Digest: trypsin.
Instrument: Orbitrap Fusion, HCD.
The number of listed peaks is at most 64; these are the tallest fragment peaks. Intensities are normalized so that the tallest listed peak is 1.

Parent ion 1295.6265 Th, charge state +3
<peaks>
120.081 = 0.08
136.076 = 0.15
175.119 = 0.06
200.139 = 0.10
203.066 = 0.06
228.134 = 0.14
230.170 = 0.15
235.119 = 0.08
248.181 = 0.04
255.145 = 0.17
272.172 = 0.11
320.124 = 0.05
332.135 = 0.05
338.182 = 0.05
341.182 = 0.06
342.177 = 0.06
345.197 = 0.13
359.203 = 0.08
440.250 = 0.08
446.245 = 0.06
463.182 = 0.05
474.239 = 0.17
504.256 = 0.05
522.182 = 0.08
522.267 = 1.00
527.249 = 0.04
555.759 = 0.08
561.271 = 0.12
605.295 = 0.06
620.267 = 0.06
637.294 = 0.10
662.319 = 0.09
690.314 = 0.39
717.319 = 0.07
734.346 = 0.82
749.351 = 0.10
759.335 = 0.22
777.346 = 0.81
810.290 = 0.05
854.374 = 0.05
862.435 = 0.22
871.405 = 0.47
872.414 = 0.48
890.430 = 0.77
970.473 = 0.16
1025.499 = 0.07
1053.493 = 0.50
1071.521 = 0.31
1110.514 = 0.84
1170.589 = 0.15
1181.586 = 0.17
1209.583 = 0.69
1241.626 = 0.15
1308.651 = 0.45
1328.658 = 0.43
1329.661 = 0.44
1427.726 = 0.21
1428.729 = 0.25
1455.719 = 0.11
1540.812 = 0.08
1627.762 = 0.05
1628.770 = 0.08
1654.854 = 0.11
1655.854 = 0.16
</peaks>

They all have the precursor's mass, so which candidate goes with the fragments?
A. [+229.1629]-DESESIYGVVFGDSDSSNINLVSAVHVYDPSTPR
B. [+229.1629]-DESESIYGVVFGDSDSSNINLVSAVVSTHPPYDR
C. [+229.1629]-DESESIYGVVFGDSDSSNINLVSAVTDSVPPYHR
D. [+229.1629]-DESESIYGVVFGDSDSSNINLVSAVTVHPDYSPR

D

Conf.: near certain
Ion assignments:
y1: 175.119
y2: 272.172
y3: 359.203
y4: 522.267
y5: 637.294
y6: 734.346
y7: 871.405
y8: 970.473
y9: 1071.521
y10: 1170.589
y11: 1241.626
y12: 1328.658
y13: 1427.726
y14: 1540.812
y15: 1654.854
b1: 345.197
b2: 474.239
b3: 561.271
b4: 690.314
b5: 777.346
b6: 890.430
b7: 1053.493
b8: 1110.514
b9: 1209.583
b10: 1308.651
b11: 1455.719
b13: 1627.762
y2-NH3: 255.145
y3-NH3: 342.177
y4-H2O: 504.256
y5-NH3: 620.267
y6-NH3: 717.319
y7-NH3: 854.374
b5-H2O: 759.335
b6-H2O: 872.414
a2: 446.245
a4: 662.319
a5: 749.351
a6: 862.435
a7: 1025.499
a9: 1181.586
int NI-CO: 200.139
int DS: 203.066
int NI: 228.134
int HP: 235.119
int FGD: 320.124
int TVH: 338.182
int PDYS: 463.182
imm. F: 120.081
imm. Y: 136.076
intact tag: 230.170
y12 13C: 1329.661
y13 13C: 1428.729
b13 13C: 1628.770
y15 13C: 1655.854